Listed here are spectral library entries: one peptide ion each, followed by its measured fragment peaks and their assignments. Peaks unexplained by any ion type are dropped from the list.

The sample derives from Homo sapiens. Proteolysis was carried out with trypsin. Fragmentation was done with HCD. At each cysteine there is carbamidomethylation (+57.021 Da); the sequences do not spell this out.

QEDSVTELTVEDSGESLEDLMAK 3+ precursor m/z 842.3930
201.124,30 y2-NH3+
218.151,22 y2+
349.191,36 y3+
577.300,29 y5+
706.341,65 y6+
771.308,23 b7-H2O+
819.434,26 y7+
906.468,100 y8+
985.452,66 b9-H2O+
1003.462,26 b9+
1092.531,39 y10+
1179.561,32 y11+
1277.542,20 y12-NH3+
1294.587,37 y12+
1423.612,36 y13+
Confidence in the match: 99%